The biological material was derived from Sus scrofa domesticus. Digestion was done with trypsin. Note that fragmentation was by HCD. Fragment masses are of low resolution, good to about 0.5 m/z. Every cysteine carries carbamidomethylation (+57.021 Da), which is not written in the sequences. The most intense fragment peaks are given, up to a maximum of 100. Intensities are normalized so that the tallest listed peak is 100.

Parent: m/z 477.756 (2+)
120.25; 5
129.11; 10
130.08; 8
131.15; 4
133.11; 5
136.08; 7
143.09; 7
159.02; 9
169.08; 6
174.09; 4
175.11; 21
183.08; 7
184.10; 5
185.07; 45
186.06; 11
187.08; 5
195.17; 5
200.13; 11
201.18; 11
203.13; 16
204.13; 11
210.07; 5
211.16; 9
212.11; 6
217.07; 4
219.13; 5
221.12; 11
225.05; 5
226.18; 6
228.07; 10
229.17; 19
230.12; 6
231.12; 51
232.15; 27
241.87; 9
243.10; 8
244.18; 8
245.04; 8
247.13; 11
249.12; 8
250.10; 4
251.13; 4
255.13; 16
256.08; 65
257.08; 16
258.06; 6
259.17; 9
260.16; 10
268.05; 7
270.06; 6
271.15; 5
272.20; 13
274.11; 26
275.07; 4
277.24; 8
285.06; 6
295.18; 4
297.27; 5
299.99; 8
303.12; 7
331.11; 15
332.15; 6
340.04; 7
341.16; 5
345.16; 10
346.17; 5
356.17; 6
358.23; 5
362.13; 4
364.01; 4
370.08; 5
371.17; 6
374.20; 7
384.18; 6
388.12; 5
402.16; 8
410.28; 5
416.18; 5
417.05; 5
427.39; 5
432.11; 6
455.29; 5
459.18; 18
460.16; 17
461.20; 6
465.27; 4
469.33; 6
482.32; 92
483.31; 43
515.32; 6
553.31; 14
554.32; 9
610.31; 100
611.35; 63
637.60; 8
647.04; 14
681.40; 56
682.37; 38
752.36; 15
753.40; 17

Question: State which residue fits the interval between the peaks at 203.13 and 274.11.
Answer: A residue mass of 71.04, that of alanine (A), matches the observed gap of 70.98.

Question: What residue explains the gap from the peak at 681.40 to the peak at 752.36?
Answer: gap=70.96; residue=alanine (A); residue mass=71.04

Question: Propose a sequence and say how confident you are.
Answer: {"DSAAGAPLPR": 0.99}

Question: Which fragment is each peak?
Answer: 272.20 [y2], 482.32 [y4], 553.31 [y5], 610.31 [y6], 681.40 [y7], 752.36 [y8], 203.13 [b2], 274.11 [b3], 345.16 [b4], 402.16 [b5], 255.13 [y2-NH3], 465.27 [y4-NH3], 185.07 [b2-H2O], 256.08 [b3-H2O], 384.18 [b5-H2O], 175.11 [y1 or a2]

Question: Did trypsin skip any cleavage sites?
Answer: Zero missed sites.